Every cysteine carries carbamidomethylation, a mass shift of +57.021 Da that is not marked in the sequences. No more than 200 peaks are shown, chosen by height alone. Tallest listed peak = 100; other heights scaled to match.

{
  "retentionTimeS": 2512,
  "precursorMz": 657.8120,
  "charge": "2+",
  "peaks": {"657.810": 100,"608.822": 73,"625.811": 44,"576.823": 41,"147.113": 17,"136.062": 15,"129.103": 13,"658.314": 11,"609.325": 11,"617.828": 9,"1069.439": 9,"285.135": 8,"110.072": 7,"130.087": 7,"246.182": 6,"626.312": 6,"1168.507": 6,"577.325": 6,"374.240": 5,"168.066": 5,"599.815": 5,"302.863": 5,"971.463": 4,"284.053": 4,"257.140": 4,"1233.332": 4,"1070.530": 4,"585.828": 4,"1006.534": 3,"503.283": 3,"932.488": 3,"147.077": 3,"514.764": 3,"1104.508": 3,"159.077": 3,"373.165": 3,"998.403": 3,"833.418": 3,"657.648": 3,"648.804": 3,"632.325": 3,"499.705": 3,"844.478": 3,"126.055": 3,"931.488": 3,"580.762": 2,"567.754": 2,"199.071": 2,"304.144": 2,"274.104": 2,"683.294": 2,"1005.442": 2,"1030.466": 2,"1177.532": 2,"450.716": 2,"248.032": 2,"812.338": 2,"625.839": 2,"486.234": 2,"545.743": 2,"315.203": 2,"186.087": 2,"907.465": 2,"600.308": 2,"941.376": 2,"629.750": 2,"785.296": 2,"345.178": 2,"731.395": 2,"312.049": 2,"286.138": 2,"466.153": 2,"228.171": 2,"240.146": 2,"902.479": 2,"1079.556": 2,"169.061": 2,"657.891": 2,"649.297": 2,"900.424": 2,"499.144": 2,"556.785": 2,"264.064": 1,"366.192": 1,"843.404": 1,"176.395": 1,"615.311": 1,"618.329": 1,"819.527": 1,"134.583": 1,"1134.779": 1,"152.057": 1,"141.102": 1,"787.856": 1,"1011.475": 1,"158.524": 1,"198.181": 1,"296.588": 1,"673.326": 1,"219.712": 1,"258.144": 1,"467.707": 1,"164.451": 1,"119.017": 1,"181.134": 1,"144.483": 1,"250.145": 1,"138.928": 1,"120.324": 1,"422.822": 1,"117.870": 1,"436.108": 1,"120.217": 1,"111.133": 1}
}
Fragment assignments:
147.113 → y1 +K
246.182 → y2 +V
374.240 → y4 +GA
503.283 → y5 +E
632.325 → y6 +E
731.395 → y7 +V
844.478 → y8 +L
1011.475 → y9 +S(ph)
304.144 → b2 +RM(ox)
683.294 → b5 +S(ph)LV
812.338 → b6 +E
941.376 → b7 +E
998.403 → b8 +G
499.705 → b8++
1069.439 → b9 +A
1168.507 → b10 +V
129.103 → y1-H2O
130.087 → y1-NH3
228.171 → y2-H2O
240.146 → b2-CH4SO
373.165 → b3-H3PO4
843.404 → b7-H3PO4
900.424 → b8-H3PO4
450.716 → b8-H3PO4++
971.463 → b9-H3PO4
1005.442 → b9-CH4SO
486.234 → b9-H3PO4++
1070.530 → b10-H3PO4
1104.508 → b10-CH4SO
608.822 → p-H3PO4++
625.811 → p-CH4SO++
648.804 → p-H2O++
649.297 → p-NH3++
657.810 → p++
609.325 → p-H3PO4++ M+1
626.312 → p-CH4SO++ M+1
658.314 → p++ M+1
Best hit: RM(ox)S(ph)LVEEGAVK
Estimated confidence: 0.99
Modified residues: oxidation on M2 and phosphorylation on S3
Theoretical neutral mass: 1313.6051 Da
Precursor mass error: +3.3 ppm
Share of listed intensity explained: 62%
Cleavages seen: 9 of 10
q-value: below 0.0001
Precursor neutral mass: 1313.609 Da

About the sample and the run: Material from Homo sapiens was analysed. The digest was prepared with trypsin. MS instrument: Q Exactive HF | fragmentation: HCD.